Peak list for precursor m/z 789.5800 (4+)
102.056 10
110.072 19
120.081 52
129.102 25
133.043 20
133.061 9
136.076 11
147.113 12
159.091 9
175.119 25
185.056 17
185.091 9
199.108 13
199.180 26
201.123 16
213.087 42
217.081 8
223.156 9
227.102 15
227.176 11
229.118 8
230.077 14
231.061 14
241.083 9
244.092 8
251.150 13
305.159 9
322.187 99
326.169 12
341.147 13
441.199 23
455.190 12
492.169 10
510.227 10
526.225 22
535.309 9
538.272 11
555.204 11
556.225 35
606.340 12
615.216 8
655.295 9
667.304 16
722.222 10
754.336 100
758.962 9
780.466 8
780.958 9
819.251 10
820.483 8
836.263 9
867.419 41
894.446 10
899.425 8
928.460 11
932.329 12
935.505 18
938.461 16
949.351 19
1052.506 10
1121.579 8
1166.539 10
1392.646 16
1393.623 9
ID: DDFDNDNIPDIDDVC[Carbamidomethyl]PENNAISETDFR (secure)
Modifications: carbamidomethylation on C15 | Elemental formula: C130H191N35O55S | Calculated mass: 3154.2945 Da | Error: -1.2 ppm | Intensity explained: 70% | Bonds covered: 13 of 26 | Precursor neutral mass: 3154.291 Da
Fragment assignments:
ion	m/z
y6	754.336
y2	322.187
immonium F	120.081
internal-PD	213.087
y7	867.419
internal-PDIDD	556.225
y1	175.119
internal-PDID	441.199
internal-PENNA	526.225
immonium C(cam)	133.043
b8	949.351
y5	667.304
y12	1392.646
internal-IS	201.123
y8	938.461
internal-PE	227.102
b2	231.061
internal-DN	230.077
internal-PE-CO	199.108
internal-PEN	341.147
internal-PENN	455.190
b8-NH3	932.329
internal-IPD	326.169
b7-NH3	819.251
immonium E	102.056
y10	1166.539
b6	722.222
internal-DFDN	492.169
y9	1052.506
y2-NH3	305.159
internal-PDIDDV	655.295
b7	836.263
internal-PD-CO	185.091
internal-SE	217.081
internal-EN	244.092
internal-DI	229.118

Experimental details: Taxon: Homo sapiens. Recorded for this sample: material: cell culture supernatant; extract: secreted protein fraction; treatment: interleukin 1-beta; method: data-dependent LC-MS/MS, Q Exactive, label-free. Proteins were cut into peptides with trypsin. Note that fragmentation was by HCD.